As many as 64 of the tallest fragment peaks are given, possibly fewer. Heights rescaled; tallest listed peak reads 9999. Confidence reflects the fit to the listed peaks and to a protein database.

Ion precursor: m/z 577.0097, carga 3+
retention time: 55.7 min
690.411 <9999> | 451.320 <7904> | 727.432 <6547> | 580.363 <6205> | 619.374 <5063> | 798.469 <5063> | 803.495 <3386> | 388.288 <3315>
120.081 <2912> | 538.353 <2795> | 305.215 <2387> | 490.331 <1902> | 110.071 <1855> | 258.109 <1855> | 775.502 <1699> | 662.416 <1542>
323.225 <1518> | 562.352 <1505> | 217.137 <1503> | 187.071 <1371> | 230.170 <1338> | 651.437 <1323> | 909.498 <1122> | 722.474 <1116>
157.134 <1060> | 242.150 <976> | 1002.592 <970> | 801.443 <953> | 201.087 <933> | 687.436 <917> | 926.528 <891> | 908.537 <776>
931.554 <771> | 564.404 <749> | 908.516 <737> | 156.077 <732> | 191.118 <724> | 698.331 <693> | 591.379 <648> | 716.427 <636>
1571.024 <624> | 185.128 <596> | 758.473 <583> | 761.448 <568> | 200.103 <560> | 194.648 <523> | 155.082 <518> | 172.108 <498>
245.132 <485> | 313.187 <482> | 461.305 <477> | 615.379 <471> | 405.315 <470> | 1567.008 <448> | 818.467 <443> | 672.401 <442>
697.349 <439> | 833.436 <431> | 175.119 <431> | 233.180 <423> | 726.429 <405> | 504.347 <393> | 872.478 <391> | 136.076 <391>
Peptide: K(+304.21)GEALQAFEK(+304.21) - 98%
PTMs: a TMTpro tag on K1 and a TMTpro tag on K10; Calculated monoisotopic mass: 1728.0067 Da; Precursor mass error: +0.3 ppm; Share of listed intensity explained: 71%; Bond coverage: 8 of 9; Observed mass: 1728.007 Da
Peak labels: 120.081 imm F, 157.134 int(AL-CO), 172.108 int(QA-CO), 185.128 int(AL), 187.071 int(GE), 200.103 int(QA), 201.087 int(EA), 242.150 int(LQ), 258.109 int(GEA), 305.215 cleaved tag, 313.187 int(ALQ), 405.315 a1, 451.320 y1, 490.331 b2, 562.352 y2-H2O, 580.363 y2, 591.379 a3, 619.374 b3, 662.416 a4, 672.401 b4-H2O, 690.411 b4, 727.432 y3, 775.502 a5, 798.469 y4, 803.495 b5, 908.516 y5-H2O, 909.498 y5-NH3, 926.528 y5, 931.554 b6, 1002.592 b7

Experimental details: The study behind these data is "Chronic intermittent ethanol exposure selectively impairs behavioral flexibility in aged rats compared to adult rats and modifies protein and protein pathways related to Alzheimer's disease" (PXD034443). The analysed material came from Rattus norvegicus. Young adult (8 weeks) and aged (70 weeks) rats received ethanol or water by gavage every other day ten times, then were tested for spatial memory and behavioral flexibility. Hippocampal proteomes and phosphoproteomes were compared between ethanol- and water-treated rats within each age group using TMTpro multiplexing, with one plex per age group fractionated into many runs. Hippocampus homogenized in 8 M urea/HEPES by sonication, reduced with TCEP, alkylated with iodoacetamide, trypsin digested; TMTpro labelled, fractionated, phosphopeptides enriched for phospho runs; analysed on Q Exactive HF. Conditions of this sample: material: hippocampus; time: young adult (8 weeks old at start); tmt mix: ethanol gavage and water gavage rats; fraction: 1. Protease used: trypsin. The mass spectrometer used for acquisition was Q Exactive HF.